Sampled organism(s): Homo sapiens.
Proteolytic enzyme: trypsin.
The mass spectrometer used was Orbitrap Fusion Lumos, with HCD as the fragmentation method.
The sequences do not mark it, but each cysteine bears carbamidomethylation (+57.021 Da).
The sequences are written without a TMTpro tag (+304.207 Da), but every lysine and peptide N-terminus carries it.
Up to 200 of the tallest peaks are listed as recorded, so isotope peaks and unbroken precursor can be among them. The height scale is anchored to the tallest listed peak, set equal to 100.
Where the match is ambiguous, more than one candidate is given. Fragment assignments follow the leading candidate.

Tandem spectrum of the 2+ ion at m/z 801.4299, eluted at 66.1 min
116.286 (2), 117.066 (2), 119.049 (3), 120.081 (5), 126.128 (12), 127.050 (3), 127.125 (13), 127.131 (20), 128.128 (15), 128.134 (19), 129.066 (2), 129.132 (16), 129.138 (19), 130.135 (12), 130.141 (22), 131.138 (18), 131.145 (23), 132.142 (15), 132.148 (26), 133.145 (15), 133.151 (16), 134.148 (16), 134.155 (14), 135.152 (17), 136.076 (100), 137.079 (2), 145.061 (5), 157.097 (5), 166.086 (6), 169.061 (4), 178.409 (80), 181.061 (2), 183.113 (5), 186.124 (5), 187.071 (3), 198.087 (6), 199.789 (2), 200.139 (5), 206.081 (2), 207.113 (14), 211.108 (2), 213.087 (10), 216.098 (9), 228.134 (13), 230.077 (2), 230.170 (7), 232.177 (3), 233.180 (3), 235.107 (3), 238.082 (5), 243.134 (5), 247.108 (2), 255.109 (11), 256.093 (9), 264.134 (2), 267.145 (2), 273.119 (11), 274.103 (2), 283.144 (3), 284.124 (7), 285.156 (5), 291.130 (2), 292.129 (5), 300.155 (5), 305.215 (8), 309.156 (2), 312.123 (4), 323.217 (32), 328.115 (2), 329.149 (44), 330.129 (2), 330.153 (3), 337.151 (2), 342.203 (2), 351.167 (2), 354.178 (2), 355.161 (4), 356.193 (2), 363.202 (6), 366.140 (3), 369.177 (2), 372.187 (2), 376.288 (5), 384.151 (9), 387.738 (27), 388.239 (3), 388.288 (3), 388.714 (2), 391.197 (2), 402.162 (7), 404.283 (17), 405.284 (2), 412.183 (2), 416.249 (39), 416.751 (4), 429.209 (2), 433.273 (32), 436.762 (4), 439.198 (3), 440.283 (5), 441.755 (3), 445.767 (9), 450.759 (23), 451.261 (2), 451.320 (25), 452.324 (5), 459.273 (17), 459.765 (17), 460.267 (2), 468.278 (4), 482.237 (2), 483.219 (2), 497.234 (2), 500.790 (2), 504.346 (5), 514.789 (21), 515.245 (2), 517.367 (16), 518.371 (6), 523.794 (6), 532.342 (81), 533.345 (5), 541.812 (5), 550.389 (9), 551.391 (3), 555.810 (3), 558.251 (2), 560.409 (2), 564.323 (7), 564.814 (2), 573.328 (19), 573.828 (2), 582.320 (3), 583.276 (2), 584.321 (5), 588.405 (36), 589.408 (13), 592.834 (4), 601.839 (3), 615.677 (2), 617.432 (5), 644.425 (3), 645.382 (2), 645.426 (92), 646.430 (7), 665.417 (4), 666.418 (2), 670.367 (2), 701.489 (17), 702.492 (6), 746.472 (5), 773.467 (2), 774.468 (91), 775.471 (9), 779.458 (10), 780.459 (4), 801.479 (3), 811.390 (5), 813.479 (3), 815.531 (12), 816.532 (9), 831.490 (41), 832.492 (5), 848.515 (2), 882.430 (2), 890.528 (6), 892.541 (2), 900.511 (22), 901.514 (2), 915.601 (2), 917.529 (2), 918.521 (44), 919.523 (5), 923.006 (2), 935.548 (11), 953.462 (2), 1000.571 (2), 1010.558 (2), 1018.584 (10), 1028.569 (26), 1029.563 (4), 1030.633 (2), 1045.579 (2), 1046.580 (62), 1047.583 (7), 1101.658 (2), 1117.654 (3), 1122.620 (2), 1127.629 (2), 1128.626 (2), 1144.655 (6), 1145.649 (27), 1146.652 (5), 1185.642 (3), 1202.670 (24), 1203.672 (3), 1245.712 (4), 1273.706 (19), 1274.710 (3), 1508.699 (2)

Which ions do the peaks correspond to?
166.086 → y1
329.149 → y2
433.273 → b1
532.342 → b2
645.426 → b3
774.468 → b4
831.490 → b5
918.521 → b6
1046.580 → b7
1145.649 → b8
1202.670 → b9
1273.706 → b10
439.198 → y4-H2O
813.479 → b5-H2O
900.511 → b6-H2O
1028.569 → b7-H2O
1127.629 → b8-H2O
1185.642 → b9-NH3
504.346 → a2
617.432 → a3
746.472 → a4
890.528 → a6
1018.584 → a7
1117.654 → a8
1245.712 → a10
117.066 → internal-GS-CO
127.050 → internal-GS-H2O
129.066 → internal-GA
145.061 → internal-GS
157.097 → internal-VG
169.061 → internal-EG-H2O
187.071 → internal-EG
198.087 → internal-SQ-H2O
200.139 → internal-QV-CO
207.113 → internal-AY-CO
216.098 → internal-SQ
228.134 → internal-QV
235.107 → internal-AY
243.134 → internal-LE
255.109 → internal-GSQ-H2O
256.093 → internal-EGS-H2O
273.119 → internal-GSQ
274.103 → internal-EGS
285.156 → internal-QVG
292.129 → internal-GAY
300.155 → internal-LEG
342.203 → internal-VLE
356.193 → internal-QVGA
372.187 → internal-GSQV
391.197 → internal-VGAY
402.162 → internal-EGSQ
120.081 → Imm-F
136.076 → Imm-Y
305.215 → cleaved tag
126.128 → reporter
127.125 → reporter
127.131 → reporter
128.128 → reporter
128.134 → reporter
129.132 → reporter
129.138 → reporter
130.135 → reporter
130.141 → reporter
131.138 → reporter
131.145 → reporter
132.142 → reporter
132.148 → reporter
133.145 → reporter
133.151 → reporter
134.148 → reporter
134.155 → reporter
135.152 → reporter
137.079 → Imm-Y iso1
330.153 → y2 iso1
533.345 → b2 iso1
646.430 → b3 iso1
775.471 → b4 iso1
832.492 → b5 iso1
901.514 → b6-H2O iso1
919.523 → b6 iso1
1029.563 → b7-H2O iso1
1047.583 → b7 iso1
1128.626 → b8-H2O iso1
1146.652 → b8 iso1
1203.672 → b9 iso1
1274.710 → b10 iso1

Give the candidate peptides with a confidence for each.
{"QVLEGSQVGAYF": "99%"}